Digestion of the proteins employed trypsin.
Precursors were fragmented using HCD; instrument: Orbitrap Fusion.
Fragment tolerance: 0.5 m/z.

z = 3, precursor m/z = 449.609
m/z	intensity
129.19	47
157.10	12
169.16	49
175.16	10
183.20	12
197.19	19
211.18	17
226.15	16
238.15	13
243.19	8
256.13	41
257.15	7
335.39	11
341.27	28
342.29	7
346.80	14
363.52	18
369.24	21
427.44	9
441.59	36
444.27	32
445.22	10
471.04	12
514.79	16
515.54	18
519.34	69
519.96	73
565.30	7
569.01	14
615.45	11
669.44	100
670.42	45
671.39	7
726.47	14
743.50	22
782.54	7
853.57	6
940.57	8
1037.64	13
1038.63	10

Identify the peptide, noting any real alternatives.
LPVPSAIPKPATR
Probability correct: 99%

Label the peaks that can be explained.
- y6, 669.44
- y10++, 519.34
- y6 isotope, 670.42
- y4, 444.27
- b2, 211.18
- y10+++, 346.80
- y11++, 569.01
- y10, 1037.64
- a2, 183.20
- y1-H2O, 157.10
- y9++, 471.04
- y6++, 335.39
- y1, 175.16
- y4 isotope, 445.22
- y10 isotope, 1038.63
- y8++, 427.44
- y9, 940.57
- b6, 565.30
- y7, 782.54
- y8, 853.57

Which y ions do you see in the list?
y1, y4, y6, y7, y8, y9, y10 and y11.